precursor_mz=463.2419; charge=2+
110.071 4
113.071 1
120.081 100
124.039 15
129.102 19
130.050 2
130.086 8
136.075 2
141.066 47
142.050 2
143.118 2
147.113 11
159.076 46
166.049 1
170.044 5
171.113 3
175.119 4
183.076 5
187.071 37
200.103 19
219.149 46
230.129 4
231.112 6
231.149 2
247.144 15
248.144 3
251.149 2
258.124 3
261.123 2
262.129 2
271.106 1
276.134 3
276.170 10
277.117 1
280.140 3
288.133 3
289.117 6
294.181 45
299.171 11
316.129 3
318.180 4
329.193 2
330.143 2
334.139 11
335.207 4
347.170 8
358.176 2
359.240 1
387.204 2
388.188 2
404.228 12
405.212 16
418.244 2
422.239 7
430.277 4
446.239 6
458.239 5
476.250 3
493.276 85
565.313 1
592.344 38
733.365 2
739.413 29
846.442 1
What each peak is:
  147.113 y1 +K
  294.181 y2 +F
  422.239 y3 +Q
  493.276 y4 +A
  247.144 y4++
  592.344 y5 +V
  739.413 y6 +F
  187.071 b2 +GE
  334.139 b3 +F
  129.102 y1-H2O
  130.086 y1-NH3
  276.170 y2-H2O
  404.228 y3-H2O
  405.212 y3-NH3
  476.250 y4-NH3
  316.129 b3-H2O
  159.076 a2
  143.118 internal-VA-CO
  171.113 internal-VA
  200.103 internal-AQ
  276.134 internal-QF
  277.117 internal-EF
  299.171 internal-VAQ
  318.180 internal-FVA
  347.170 internal-AQF
  446.239 internal-FVAQ
  120.081 imm F
Suggested sequence: GEFVAQFK
Confidence in the match: 0.99
Alternative assignments: none close
Calculated monoisotopic mass: 924.4705 Da
Source protein: Proliferation-associated protein 2G4 (PA2G4, Q9UQ80)
Protein positions: 313-320
Taxon: Homo sapiens
Residues whose order the peaks leave open: G1-E2

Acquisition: Sample: Homo sapiens. Fragmentation mode: HCD.